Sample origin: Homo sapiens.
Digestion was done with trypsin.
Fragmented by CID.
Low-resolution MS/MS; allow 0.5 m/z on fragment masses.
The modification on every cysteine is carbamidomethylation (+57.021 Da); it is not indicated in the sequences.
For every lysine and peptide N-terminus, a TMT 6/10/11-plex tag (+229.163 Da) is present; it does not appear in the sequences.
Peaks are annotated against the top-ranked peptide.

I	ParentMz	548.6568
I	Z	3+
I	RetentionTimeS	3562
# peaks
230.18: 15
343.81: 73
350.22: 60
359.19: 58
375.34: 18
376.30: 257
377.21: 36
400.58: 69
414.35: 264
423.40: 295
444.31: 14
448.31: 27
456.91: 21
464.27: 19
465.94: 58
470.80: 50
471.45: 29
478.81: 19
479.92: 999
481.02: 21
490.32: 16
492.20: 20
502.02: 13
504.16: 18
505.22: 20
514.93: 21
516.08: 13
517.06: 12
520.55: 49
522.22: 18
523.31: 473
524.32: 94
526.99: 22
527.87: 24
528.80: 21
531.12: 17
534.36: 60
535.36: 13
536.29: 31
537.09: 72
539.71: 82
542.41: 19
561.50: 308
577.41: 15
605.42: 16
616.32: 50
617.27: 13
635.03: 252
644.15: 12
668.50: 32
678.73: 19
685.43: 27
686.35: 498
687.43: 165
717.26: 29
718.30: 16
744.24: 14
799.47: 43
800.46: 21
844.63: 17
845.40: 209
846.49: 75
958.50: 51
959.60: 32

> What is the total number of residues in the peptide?
Length: 10 residues.

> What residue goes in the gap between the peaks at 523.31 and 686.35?
The gap amounts to 163.04; the matching residue is tyrosine (Y) at residue mass 163.06.

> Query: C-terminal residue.
K, lysine.

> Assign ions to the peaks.
343.81 -> y3++, 350.22 -> b5-H2O++, 376.30 -> y1+, 377.21 -> y1+ isotope, 414.35 -> b6-H2O++, 423.40 -> b6++, 448.31 -> b2+, 470.80 -> b7-H2O++, 479.92 -> b7++, 514.93 -> y6++, 523.31 -> y2+, 524.32 -> y2+ isotope, 561.50 -> b8++, 616.32 -> b4+, 617.27 -> b4+ isotope, 635.03 -> b9++, 686.35 -> y3+, 687.43 -> y3+ isotope, 717.26 -> b5+, 718.30 -> b5+ isotope, 799.47 -> y4+, 800.46 -> y4+ isotope, 845.40 -> b6+, 846.49 -> b6+ isotope, 958.50 -> b7+, 959.60 -> b7+ isotope

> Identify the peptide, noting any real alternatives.
#1 AFPATQIYFK 0.99

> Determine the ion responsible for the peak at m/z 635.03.
m/z 635.03 = b9++; the first 9 residues (AFPATQIYF), charge 2+.